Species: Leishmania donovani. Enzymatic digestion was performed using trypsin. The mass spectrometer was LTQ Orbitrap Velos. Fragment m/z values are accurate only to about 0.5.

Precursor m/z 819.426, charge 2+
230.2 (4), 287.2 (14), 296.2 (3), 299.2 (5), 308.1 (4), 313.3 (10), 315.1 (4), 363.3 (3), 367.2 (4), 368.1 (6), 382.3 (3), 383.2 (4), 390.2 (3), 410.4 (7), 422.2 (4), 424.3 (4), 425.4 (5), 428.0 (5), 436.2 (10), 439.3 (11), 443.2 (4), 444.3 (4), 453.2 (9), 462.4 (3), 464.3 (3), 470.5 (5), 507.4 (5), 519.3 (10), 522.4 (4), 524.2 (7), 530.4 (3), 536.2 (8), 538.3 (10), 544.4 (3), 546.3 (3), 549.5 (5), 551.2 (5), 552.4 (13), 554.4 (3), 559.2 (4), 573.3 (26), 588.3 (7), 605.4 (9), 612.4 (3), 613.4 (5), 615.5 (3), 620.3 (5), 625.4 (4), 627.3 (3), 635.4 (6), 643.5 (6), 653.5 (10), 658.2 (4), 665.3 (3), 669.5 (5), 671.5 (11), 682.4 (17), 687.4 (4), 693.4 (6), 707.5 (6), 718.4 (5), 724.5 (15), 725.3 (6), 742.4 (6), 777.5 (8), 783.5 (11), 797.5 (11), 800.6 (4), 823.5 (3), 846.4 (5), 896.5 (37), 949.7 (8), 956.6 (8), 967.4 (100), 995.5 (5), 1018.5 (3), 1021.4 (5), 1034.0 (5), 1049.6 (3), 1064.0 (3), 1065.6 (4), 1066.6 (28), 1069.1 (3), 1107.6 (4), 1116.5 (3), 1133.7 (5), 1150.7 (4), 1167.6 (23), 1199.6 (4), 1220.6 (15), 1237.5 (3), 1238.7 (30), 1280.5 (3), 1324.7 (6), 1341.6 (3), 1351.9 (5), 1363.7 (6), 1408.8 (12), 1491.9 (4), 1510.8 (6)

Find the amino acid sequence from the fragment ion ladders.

The precursor's neutral mass is 1636.837 Da, given m/z 819.426 and charge 2+.

Stepping through the y ions from the C-terminus, beginning from water plus a proton (19.018):
y ion 439.3: +420.3 = an unread stretch
y ion 538.3: +99.0 = V
y ion 625.4: +87.1 = S
y ion 682.4: +57.0 = G
y ion 797.5: +115.1 = D
y ion 896.5: +99.0 = V
y ion 967.4: +70.9 = A
y ion 1066.6: +99.2 = V
y ion 1167.6: +101.0 = T
y ion 1238.7: +71.1 = A
y ion 1408.8: +170.1 = a gap that may be A + V, or G + L/I (this step gives no order)
From: last y ion; to: whole peptide (MH+); difference: 229.0 = a gap that may be D + N, or K/Q + T (this step gives no order)

Stepping through the b ions from the N-terminus, beginning from a proton (1.007):
b2 230.2: +229.2 = a gap that may be D + N, or K/Q + T (this step gives no order)
b3 287.2: +57.0 = G
b ion 671.5: +384.3 = an unread stretch
b ion 742.4: +70.9 = A
b ion 956.6: +214.2 = a gap that may be D + V, or L/I + T (this step gives no order)
b ion 1199.6: +243.0 = a gap that may be D + K/Q, or E + N, or G + W, or R + S (this step gives no order)
b ion 1491.9: +292.3 = a gap that may be E + Y (this step gives no order)
From the last b ion to the whole peptide (MH+, less water): 127.9 = K/Q

Joining the ladders at b 287.2 and y 1238.7: 113.0 = L/I

Reading, N- to C-terminus: (229.2 Da)GLATVAVDGSV(292.3 Da)(K/Q) (unresolved stretches are given as masses). I and L are not distinguished.

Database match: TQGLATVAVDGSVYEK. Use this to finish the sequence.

229.2 Da is TQ, whose residues add up to 229.106.
292.3 Da is YE, whose residues add up to 292.106.
The peptide's calculated mass is 1636.831 Da.

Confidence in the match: 0.99
Annotation:
  230.2 b2
  287.2 b3
  382.3 b4-H2O
  383.2 b4-NH3
  422.2 y3-NH3
  439.3 y3
  453.2 b5-H2O
  538.3 y4
  544.4 a6
  554.4 b6-H2O
  625.4 y5
  643.5 a7
  653.5 b7-H2O
  671.5 b7
  682.4 y6
  724.5 b8-H2O
  725.3 b8-H2O 13C
  742.4 b8
  797.5 y7
  823.5 b9-H2O
  896.5 y8
  956.6 b10
  967.4 y9
  995.5 b11-H2O
  1049.6 y10-NH3
  1066.6 y10
  1150.7 y11-NH3
  1167.6 y11
  1199.6 b13
  1220.6 y12-H2O
  1238.7 y12
  1408.8 y14
  1491.9 b15